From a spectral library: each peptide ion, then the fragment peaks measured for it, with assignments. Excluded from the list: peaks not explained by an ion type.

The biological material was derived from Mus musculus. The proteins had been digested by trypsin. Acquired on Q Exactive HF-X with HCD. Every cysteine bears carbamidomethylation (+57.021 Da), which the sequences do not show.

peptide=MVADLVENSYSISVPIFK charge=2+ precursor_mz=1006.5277
(1482.7836 117) "y13"
(1383.7173 226) "y12"
(1366.6942 53) "y12-NH3"
(1254.6671 117) "y11"
(1237.6356 29) "y11-NH3"
(1140.6401 81) "y10"
(1053.6121 71) "y9"
(959.4542 29) "b9"
(890.5344 74) "y8"
(803.4970 51) "y7"
(758.3741 35) "b7"
(690.4235 184) "y6"
(629.3372 82) "b6"
(603.3859 54) "y5"
(530.2651 187) "b5"
(504.3185 999) "y4"
(502.2726 101) "a5"
(417.1808 199) "b4"
(399.2233 113) "internal VADL"
(358.2117 42) "internal PIF"
(328.1872 27) "internal DLV"
(302.1538 52) "b3"
(300.1562 81) "internal ADL"
(294.1810 187) "y2"
(286.1400 77) "internal VAD"
(231.1169 196) "b2"
(229.1189 52) "internal DL"
(211.1444 57) "internal PI"
(203.1214 199) "a2"
(201.1244 32) "internal SI"
(147.1130 42) "y1"
(136.0762 74) "immonium Y"
(130.0865 27) "y1-NH3"
(129.1026 66) "y1-H2O"
(120.0815 36) "immonium F"
Estimated confidence: very strong

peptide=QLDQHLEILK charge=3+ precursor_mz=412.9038
(847.4026 231) "b7-NH3"
(846.4163 138) "b7-H2O"
(752.4677 217) "y6"
(615.4083 377) "y5"
(605.2712 146) "b5-NH3"
(502.3234 272) "y4"
(498.2801 544) "y8^2+"
(489.7701 135) "y8-NH3^2+"
(480.7576 261) "b8-H2O^2+ M+1"
(480.2536 223) "b8-H2O^2+"
(467.2221 146) "b4-H2O"
(432.2553 631) "y7-NH3^2+"
(431.7616 303) "y7-H2O^2+"
(423.7074 694) "b7-H2O^2+"
(406.9004 437) "parent-H2O^3+"
(376.7374 335) "y6^2+"
(373.2820 180) "y3"
(339.1673 275) "b3-H2O"
(302.6464 165) "b5-H2O^2+"
(260.1970 429) "y2"
(225.1234 199) "b2-NH3"
(214.1549 136) "a2"
(147.1131 999) "y1"
(130.0866 685) "y1-NH3"
(129.1025 881) "y1-H2O"
(110.0717 508) "immonium H"
(101.0715 167) "a1"
Estimated confidence: very strong

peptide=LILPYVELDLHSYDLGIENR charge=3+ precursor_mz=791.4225
(1203.5784 145) "y10"
(1074.0472 197) "y18^2+ M+1"
(1073.5402 135) "y18^2+"
(1066.5167 204) "y9"
(1017.5041 843) "y17^2+ M+1"
(1017.0043 532) "y17^2+"
(979.4852 89) "y8"
(968.4807 160) "y16^2+"
(921.4786 107) "b16^2+"
(887.4500 281) "y15^2+ M+1"
(886.9504 204) "y15^2+"
(837.4058 132) "y14^2+"
(717.3480 116) "internal PYVELD"
(701.3983 138) "y6"
(678.3407 181) "y17^3+"
(658.8344 95) "y11^2+"
(588.3127 137) "y5"
(289.1627 95) "y2"
(227.1759 999) "b2"
(199.1808 708) "a2"
(175.1196 92) "y1"
(136.0759 164) "immonium Y"
(110.0719 142) "immonium H"
Estimated confidence: very strong

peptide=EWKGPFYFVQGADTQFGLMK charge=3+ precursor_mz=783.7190
(1195.5858 222) "y11"
(1178.5508 306) "y11-NH3"
(1067.5199 690) "y10"
(1055.5017 149) "b8"
(1037.4905 194) "b8-H2O"
(1010.5089 175) "y9"
(939.4567 183) "y8"
(908.4309 109) "b7"
(890.4210 212) "b7-H2O"
(824.4437 176) "y7"
(745.3659 81) "b6"
(727.3599 113) "b6-H2O"
(595.3256 194) "y5"
(589.2894 200) "y11-H2O^2+"
(448.2590 163) "y4"
(311.1389 90) "internal FY"
(283.1439 103) "internal FY-CO"
(278.1540 136) "y2"
(228.1347 206) "internal VQ"
(159.0920 131) "immonium W"
(147.1132 265) "y1"
(136.0760 490) "immonium Y"
(130.0871 85) "y1-NH3"
(129.1024 438) "y1-H2O"
(120.0813 999) "immonium F"
(104.0531 110) "immonium M"
(101.0715 238) "immonium Q"
Estimated confidence: very strong